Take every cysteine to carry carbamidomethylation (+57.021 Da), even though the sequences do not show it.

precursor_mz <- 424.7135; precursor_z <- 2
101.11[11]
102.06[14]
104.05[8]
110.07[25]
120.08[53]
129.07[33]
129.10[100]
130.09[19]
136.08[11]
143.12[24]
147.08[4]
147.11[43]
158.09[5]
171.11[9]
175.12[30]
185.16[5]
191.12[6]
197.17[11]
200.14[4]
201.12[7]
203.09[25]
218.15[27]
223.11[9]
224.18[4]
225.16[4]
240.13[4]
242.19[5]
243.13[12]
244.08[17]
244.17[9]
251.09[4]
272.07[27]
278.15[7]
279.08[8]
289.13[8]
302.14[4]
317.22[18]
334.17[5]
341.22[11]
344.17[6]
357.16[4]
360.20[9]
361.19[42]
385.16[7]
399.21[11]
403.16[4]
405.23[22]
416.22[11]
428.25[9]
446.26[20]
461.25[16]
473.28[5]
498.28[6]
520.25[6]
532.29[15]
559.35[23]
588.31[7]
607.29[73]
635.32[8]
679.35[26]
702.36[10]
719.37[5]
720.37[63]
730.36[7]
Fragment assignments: y1 (147.11) | y2 (218.15) | y3 (317.22) | y4 (446.26) | y5 (559.35) | y6 (719.37) | b3 (403.16) | y1-18 (129.10) | y1-17 (130.09) | y2-18 (200.14) | y2-17 (201.12) | y4-18 (428.25) | y6-17 (702.36) | b2-18 (272.07) | b3-18 (385.16) | a1 (102.06) | imm K (101.11)
Top hit: ECIEVAK
Posterior probability: 99%
Mods: only the fixed ones
Precursor mass error: +1.8 ppm
Protein's organism: Bombyx mori

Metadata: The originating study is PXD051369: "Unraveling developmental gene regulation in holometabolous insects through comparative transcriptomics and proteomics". The sample originates from Bombyx mori. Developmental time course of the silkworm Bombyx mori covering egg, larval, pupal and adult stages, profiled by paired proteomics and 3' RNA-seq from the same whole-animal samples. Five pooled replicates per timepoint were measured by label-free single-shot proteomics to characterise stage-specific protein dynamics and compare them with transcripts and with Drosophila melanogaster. The sample: material: whole animal; time: pupa, day 3 post-pupation; stage: pupa. Protease for the digest: trypsin. Which instrument and fragmentation? Orbitrap Exploris 480 and HCD.